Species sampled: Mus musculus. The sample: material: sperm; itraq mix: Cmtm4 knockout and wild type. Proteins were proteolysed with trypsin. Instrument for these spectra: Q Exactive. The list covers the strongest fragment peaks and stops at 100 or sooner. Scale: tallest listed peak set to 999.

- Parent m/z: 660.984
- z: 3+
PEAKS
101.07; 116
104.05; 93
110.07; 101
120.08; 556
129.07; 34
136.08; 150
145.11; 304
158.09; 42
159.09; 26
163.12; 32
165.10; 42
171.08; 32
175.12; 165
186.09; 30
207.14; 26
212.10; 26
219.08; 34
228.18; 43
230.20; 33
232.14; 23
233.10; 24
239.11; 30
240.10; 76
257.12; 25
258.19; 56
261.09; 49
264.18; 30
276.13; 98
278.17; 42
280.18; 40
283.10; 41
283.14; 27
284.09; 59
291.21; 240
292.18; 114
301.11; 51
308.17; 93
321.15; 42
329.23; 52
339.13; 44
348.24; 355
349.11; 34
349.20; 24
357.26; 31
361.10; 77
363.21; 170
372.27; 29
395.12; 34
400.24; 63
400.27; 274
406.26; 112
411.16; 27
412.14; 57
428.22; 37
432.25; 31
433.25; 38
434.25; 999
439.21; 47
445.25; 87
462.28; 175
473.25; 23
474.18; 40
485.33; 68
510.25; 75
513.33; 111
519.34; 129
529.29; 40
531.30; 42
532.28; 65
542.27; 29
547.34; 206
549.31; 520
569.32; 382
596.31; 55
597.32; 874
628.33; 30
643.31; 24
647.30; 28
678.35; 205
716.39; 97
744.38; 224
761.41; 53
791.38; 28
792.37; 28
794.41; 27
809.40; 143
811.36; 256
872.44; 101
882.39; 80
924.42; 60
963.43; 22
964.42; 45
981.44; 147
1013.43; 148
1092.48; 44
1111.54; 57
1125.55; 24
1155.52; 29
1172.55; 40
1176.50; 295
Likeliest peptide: [iTRAQ4plex]-FAAYFQQGDMESNGK[iTRAQ4plex]
Certainty: almost certain, 99%
Mods: an iTRAQ 4-plex tag on the N-terminus and an iTRAQ 4-plex tag on K15 | Elemental formula: C82[13C]6H129N21[15N]2O27S | Taxon: Mus musculus | Precursor neutral mass: 1979.930 Da | Stretches of unproven order: none
Ion assignments:
immonium Q: 101.07
immonium M: 104.05
immonium F: 120.08
immonium Y: 136.08
tag ion: 145.11
internal QG-CO: 158.09
internal QG: 186.09
internal ME-CO: 233.10
internal QQ: 257.12
internal ME: 261.09
a1: 264.18
internal FQ: 276.13
y1: 291.21
b1: 292.18
internal QGD: 301.11
y2: 348.24
b2: 363.21
a3: 406.26
b3: 434.25
y3-NH3: 445.25
y3: 462.28
y4-H2O: 531.30
y4-NH3: 532.28
y4: 549.31
a4: 569.32
b4: 597.32
y5: 678.35
a5: 716.39
b5: 744.38
y6-H2O: 791.38
y6-NH3: 792.37
y6: 809.40
b6: 872.44
y7: 924.42
y8-H2O: 963.43
y8-NH3: 964.42
y8: 981.44
y9-NH3: 1092.48
b9-NH3: 1155.52
b9: 1172.55